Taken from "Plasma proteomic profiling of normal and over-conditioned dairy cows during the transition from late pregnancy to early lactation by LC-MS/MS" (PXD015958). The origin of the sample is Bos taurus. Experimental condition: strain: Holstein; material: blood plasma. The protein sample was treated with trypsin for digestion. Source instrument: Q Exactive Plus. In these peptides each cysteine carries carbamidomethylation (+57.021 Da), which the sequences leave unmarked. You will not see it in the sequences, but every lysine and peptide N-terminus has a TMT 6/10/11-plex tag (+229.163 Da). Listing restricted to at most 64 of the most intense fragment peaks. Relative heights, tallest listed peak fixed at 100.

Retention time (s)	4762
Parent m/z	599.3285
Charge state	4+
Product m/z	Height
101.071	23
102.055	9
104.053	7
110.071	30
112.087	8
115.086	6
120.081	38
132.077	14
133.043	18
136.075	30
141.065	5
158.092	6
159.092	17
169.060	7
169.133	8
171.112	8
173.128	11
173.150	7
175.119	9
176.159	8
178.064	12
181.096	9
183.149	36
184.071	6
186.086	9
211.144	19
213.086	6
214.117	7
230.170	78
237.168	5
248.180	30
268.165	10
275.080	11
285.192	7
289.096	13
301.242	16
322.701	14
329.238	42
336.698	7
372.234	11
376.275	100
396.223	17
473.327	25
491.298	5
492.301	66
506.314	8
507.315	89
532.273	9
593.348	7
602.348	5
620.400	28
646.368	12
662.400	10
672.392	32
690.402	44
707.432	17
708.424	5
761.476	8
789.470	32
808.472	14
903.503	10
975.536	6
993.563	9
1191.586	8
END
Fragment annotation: 376.275: y1; 507.315: y2; 620.400: y3; 707.432: y4; 808.472: y5; 993.563: y7; 602.348: y9++; 329.238: b1; 492.301: b2; 690.402: b4; 789.470: b5; 903.503: b6; 1191.586: b8; 396.223: y5-NH3++; 975.536: y7-H2O; 593.348: y9-H2O++; 672.392: b4-H2O; 301.242: a1; 761.476: a5; 158.092: internal-GQ-CO; 171.112: internal-LG; 183.149: internal-PL-CO; 186.086: internal-GQ; 211.144: internal-PL; 214.117: internal-VN; 268.165: internal-PLG; 275.080: internal-NC; 289.096: internal-CQ; 101.071: imm. Q; 104.053: imm. M; 133.043: imm. C(cam); 136.075: imm. Y; 230.170: tag ion
Candidate: VYPTVNCQPLGQTSLMK (near certain, 99%)
PTMs: only the fixed ones
Molecular formula: C100[13C]8H178N24[15N]2O30S2
Calculated monoisotopic mass: 2393.2853 Da
Error: -0.2 ppm
Matched intensity: 70%
Backbone bonds with an ion: 12 of 16